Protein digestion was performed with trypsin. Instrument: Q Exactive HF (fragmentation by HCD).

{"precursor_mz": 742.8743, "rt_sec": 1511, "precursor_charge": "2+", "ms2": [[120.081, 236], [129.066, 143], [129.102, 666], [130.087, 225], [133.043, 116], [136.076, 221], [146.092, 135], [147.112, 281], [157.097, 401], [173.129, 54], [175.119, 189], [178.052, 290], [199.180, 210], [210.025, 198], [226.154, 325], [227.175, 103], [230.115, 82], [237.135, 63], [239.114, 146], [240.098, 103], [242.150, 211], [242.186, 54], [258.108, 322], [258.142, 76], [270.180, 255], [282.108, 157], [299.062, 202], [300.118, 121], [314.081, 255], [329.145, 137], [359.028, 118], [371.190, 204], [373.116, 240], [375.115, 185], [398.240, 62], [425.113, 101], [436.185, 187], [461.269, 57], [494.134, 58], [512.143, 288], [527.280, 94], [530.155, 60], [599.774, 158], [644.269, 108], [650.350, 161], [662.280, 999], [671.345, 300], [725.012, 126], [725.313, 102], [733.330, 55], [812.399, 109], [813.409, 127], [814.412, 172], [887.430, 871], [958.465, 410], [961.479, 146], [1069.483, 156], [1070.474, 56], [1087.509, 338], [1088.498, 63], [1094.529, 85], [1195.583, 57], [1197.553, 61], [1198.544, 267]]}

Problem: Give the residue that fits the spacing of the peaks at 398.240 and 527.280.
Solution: A difference of 129.040 is observed; it matches glutamate (E), residue mass 129.043.

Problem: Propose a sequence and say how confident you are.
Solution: (+43.01)-LIQEAPKPEC(+57.02)EK (0.90)

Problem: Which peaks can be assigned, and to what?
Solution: 129.102: a1, 130.087: y1-NH3, 133.043: immonium C(cam), 147.112: y1, 157.097: b1, 226.154: internal PK, 230.115: internal QE-CO, 240.098: internal QE-H2O, 242.150: internal IQ, 242.186: a2, 258.108: internal QE, 258.142: y2-H2O, 270.180: b2, 329.145: internal QEA, 371.190: internal IQE, 398.240: b3, 436.185: y3, 527.280: b4, 599.774: y10-NH3++, 644.269: y5-H2O, 662.280: y5, 887.430: y7, 958.465: y8, 1070.474: y9-NH3, 1087.509: y9, 1197.553: y10-H2O, 1198.544: y10-NH3

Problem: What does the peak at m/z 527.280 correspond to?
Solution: The peak at m/z 527.280 is the ion b4, which here means the first 4 residues (LIQE), charge 1+.

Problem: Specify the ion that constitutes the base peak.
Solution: m/z 662.280 is labelled y5, which refers to the last 5 residues (PECEK), charge 1+.